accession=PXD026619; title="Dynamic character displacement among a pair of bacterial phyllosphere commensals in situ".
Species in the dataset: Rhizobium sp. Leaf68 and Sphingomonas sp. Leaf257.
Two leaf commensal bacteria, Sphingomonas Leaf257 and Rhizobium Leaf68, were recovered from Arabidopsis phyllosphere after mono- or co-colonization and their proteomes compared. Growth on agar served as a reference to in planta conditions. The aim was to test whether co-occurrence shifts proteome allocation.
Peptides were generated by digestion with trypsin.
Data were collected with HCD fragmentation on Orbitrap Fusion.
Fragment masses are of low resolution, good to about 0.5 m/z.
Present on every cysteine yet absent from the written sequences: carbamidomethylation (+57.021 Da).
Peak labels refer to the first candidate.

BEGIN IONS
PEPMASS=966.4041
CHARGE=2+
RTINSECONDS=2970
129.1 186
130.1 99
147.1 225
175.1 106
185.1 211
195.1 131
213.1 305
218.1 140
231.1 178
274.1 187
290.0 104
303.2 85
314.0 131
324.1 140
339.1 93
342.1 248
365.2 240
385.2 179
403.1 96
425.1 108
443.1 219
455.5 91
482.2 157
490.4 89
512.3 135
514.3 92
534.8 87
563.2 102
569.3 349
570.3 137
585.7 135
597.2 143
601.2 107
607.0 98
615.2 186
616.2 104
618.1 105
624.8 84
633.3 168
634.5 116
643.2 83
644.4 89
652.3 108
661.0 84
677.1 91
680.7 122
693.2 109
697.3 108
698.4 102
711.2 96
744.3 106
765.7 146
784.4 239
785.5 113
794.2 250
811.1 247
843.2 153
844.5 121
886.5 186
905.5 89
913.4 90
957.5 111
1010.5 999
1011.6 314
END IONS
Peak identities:
mz,ion
147.1,y1
218.1,y2
365.2,y3
512.3,y4
569.3,y5
697.3,y6
784.4,y7
913.4,y8
1010.5,y9
231.1,b2
633.3,b6
129.1,y1-H2O
213.1,b2-H2O
342.1,b3-H2O
443.1,b4-H2O
615.2,b6-H2O
744.3,b7-H2O
957.5,precursor-H2O++
570.3,y5 isotope
785.5,y7 isotope
1011.6,y9 isotope
Putative IDs:
#1 ETETGDECPESQGFFAK, 99%
Chemical formula: C81H118N20O33S | Theoretical neutral mass: 1930.7891 Da | Share of listed intensity explained: 48% | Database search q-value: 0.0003 | Source protein: Chaperone protein DnaJ (dnaJ, A0ABU5LTZ6) | Protein positions: 352-368 | Observed mass: 1930.794 Da